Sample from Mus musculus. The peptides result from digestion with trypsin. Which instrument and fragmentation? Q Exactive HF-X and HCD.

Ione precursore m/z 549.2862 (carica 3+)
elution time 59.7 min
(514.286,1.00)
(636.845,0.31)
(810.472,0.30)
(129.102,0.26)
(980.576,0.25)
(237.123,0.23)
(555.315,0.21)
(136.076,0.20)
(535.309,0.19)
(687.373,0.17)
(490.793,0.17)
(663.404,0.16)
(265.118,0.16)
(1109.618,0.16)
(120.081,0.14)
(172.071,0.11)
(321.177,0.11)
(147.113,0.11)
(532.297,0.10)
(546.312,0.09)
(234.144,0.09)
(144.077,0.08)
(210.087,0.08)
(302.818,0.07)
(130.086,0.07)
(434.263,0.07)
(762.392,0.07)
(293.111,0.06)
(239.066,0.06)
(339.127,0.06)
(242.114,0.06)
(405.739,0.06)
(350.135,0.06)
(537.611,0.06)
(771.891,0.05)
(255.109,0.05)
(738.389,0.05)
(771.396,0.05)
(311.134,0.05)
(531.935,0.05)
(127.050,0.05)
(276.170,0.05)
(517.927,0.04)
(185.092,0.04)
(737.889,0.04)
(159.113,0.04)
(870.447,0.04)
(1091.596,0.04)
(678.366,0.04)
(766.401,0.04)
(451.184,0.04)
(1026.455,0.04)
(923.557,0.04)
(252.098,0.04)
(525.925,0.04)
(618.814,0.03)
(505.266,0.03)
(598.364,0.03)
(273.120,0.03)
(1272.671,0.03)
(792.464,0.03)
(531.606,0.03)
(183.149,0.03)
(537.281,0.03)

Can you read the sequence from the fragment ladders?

The 3+ precursor ion, m/z 549.2862, has neutral mass 1644.837 Da.

y ladder from the C-terminus, baseline water + proton = 19.018:
y1 147.113: +128.095 = K
y2 234.144: +87.031 = S
y3 321.177: +87.033 = S
y4 434.263: +113.086 = L/I
y5 535.309: +101.046 = T
y6 663.404: +128.095 = K
y7 810.472: +147.068 = F
y8 923.557: +113.085 = L/I
y9 980.576: +57.019 = G
y10 1109.618: +129.042 = E
y11 1272.671: +163.053 = Y
Final y -> MH+: 373.17 = residues not identified by this step

b ions read from the N-terminal end; the starting point is a proton (1.007):
b2 172.071: +171.064 = tentatively G + N, order unknown
b3 273.120: +101.049 = T

b 273.120 plus y 1272.671 differs from the neutral mass plus two protons by 101.06 = T

What the steps support is [gap 171.064]TTYEGLFKTLSSK; they leave the rest open. L is written for L/I.

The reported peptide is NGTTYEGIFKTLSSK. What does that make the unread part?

NG accounts for the 171.064 gap (calc. 171.064).
The whole peptide comes to 1644.836 Da, against 1644.837 measured.

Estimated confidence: very strong, 99%
Marked peaks:
120.081 Imm-F
129.102 y1-H2O
130.086 y1-NH3
136.076 Imm-Y
144.077 a2
147.113 y1
172.071 b2
234.144 y2
237.123 int(TY-CO)
255.109 b3-H2O
265.118 int(TY)
273.120 b3
276.170 int(FK)
293.111 int(YE)
321.177 y3
350.135 int(YEG)
405.739 y7++
434.263 y4
451.184 int(TYEG)
490.793 y9++
535.309 y5
546.312 y10-H2O++
555.315 y10++
636.845 y11++
663.404 y6
678.366 y12-H2O++
687.373 y12++
737.889 y13++
738.389 y13++ isotope
766.401 y14++
792.464 y7-H2O
810.472 y7
923.557 y8
980.576 y9
1109.618 y10
1272.671 y11